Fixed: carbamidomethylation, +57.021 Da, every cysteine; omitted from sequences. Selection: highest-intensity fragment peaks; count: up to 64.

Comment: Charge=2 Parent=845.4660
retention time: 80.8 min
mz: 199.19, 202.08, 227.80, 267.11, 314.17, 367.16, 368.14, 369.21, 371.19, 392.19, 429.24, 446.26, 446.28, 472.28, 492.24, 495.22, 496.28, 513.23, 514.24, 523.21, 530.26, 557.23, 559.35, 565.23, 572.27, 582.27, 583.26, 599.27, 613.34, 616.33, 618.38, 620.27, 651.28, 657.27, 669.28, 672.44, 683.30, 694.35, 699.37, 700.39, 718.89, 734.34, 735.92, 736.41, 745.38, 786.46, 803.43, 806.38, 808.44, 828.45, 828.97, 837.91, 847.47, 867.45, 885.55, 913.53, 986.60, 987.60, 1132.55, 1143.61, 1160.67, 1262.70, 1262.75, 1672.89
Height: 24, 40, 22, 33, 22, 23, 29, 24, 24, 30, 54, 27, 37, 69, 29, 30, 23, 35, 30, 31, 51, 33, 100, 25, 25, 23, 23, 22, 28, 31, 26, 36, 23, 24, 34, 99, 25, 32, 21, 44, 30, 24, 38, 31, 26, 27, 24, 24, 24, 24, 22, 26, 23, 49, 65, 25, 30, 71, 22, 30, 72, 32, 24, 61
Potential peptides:
1) SNLNTSSTNVLLSALR, 90%
Modifications: none
Calculated mass: 1688.9057 Da
Intensity explained: 31%
Backbone bonds with an ion: 7 of 15
From protein: Pof6 interactor protein 1 (sip1, O42998)
Taxon: Schizosaccharomyces pombe
Observed mass: 1688.917 Da
Assignments: [(202.08, "b2"), (429.24, "y4-NH3"), (446.28, "y4"), (513.23, "b5-NH3"), (530.26, "b5"), (559.35, "y5"), (672.44, "y6"), (735.92, "y14-H2O++"), (736.41, "y14-NH3++"), (885.55, "y8"), (986.60, "y9"), (1143.61, "y11-NH3"), (1160.67, "y11")]

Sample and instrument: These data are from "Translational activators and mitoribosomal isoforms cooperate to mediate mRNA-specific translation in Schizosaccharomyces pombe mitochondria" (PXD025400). Sample species: Schizosaccharomyces pombe 927. Digestion: trypsin. Instrument of acquisition: timsTOF Pro.